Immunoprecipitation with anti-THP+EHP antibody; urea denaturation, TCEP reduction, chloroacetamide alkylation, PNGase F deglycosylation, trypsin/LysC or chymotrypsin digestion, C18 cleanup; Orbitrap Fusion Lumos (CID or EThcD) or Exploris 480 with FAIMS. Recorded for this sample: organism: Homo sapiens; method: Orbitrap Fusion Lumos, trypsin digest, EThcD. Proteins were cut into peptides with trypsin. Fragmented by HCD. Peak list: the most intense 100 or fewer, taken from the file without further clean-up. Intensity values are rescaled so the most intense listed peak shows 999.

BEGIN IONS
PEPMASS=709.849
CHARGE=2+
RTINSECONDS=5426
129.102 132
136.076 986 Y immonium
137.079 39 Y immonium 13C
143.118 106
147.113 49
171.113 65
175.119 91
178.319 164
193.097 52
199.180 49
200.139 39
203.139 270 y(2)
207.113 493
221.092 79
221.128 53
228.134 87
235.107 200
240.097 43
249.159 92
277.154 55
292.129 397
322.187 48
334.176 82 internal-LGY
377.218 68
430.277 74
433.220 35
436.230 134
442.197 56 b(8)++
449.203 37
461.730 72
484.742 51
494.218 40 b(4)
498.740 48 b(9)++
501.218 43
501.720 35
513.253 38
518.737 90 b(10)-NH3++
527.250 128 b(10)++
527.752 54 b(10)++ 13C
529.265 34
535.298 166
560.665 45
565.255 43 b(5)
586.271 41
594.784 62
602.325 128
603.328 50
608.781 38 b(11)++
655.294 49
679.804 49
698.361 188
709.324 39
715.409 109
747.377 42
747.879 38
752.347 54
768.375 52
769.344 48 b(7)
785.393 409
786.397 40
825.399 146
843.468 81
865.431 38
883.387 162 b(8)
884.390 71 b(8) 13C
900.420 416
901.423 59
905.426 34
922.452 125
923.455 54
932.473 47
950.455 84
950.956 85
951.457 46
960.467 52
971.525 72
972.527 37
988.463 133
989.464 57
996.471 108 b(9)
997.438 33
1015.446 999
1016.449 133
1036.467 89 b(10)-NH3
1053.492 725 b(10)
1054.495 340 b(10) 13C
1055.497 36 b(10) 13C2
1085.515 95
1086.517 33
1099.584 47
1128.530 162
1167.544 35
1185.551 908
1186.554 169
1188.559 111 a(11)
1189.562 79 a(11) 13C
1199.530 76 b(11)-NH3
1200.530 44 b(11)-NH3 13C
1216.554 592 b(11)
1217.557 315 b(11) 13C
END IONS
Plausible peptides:
  MPHQAGFNLGYIA, 99%
Formula: C65H95N17O17S
Theoretical neutral mass: 1417.6813 Da
Cleavages seen: 7 of 12
Observed mass: 1417.683 Da
Cleavage: one end was not made by the enzyme